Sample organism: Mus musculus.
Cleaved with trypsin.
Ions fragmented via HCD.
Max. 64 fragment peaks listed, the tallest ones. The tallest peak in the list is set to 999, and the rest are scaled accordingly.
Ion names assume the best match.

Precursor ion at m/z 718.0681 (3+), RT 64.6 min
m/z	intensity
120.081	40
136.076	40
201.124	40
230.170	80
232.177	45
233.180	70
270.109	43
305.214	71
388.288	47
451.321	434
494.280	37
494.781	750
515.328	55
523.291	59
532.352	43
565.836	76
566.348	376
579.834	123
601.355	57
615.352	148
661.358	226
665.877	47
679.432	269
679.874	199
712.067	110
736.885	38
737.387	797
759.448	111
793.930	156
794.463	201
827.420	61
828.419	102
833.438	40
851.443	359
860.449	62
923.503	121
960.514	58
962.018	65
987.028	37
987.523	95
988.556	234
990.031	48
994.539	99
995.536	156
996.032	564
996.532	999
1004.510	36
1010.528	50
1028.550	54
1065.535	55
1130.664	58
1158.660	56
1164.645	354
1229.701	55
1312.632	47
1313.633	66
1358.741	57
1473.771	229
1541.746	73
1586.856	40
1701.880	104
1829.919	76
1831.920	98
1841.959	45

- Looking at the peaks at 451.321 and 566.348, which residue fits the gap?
  Delta = 115.027; match: aspartate (D) (residue mass 115.027).

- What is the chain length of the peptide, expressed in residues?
  Residue count: 14.

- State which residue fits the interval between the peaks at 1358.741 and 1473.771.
  The residue matching the gap of 115.030 is aspartate (D), residue mass 115.027.

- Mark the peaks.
  451.32: y1 +K(tmtpro), 566.35: y2 +D, 679.43: y3 +I, 794.46: y4 +D, 923.50: y5 +E, 994.54: y6 +A, 1164.65: y8 +GL, 532.35: b2 +(tmtpro)-AR, 988.56: b6, 494.78: b6 2+, 523.29: b7 2+ +G, 1158.66: b8 +L, 579.83: b8 2+, 1229.70: b9 +A, 615.35: b9 2+, 1358.74: b10 +E, 679.87: b10 2+, 1473.77: b11 +D, 737.39: b11 2+, 1586.86: b12 +I, 793.93: b12 2+, 1701.88: b13 +D, 851.44: b13 2+, 515.33: b2-NH3, 759.45: b4-NH3, 1028.55: b7-NH3, 1130.66: a8, 712.07: p-H2O 3+, 270.11: internal PDG, 120.08: imm F, 305.21: cleaved tag

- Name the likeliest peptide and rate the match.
  (tmtpro)-ARPFPDGLAEDIDK(tmtpro)
Estimated probability: 0.99

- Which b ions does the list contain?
  b2, b6, b7, b8, b9, b10, b11, b12 and b13.

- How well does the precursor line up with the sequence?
  The mass error is +0.2 ppm, as the calculated m/z is 718.0680.